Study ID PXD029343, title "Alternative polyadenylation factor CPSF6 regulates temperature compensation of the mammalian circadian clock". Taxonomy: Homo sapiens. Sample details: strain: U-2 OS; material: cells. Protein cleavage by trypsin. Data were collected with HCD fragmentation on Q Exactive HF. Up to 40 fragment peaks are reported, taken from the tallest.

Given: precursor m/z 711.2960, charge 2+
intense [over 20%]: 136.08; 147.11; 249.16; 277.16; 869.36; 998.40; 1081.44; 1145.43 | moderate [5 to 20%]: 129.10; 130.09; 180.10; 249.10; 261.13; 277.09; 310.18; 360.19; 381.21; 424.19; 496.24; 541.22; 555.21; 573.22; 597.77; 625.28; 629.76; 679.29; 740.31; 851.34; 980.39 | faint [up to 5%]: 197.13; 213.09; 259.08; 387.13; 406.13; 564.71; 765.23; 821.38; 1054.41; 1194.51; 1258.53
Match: YLM(+15.99)EEDEDAYK
Probability correct: 0.99
Alternative assignments: nothing close
Molecular formula: C61H88N12O25S | Error: +4.9 ppm | Backbone bonds with an ion: 10 of 10 | Protein's organism: Homo sapiens | Stretches of unproven order: none
Peak annotations: 136.08 immonium Y; 249.16 a2; 998.40 y8; 1145.43 y9; 1081.44 y9-CH4SO; 277.16 b2; 869.36 y7; 147.11 y1; 740.31 y6; 541.22 y9-CH4SO++; 310.18 y2; 381.21 y3; 573.22 y9++; 625.28 y5; 496.24 y4; 679.29 precursor-CH4SO++; 277.09 int. M(+15.99)E; 129.10 y1-H2O; 980.39 y8-H2O; 130.09 y1-NH3; 424.19 b3; 261.13 int. LM(+15.99); 597.77 y10-CH4SO++; 360.19 b3-CH4SO; 851.34 y7-H2O; 629.76 y10++; 406.13 int. M(+15.99)EE; 1258.53 y10; 564.71 y9-NH3++; 259.08 int. M(+15.99)E-H2O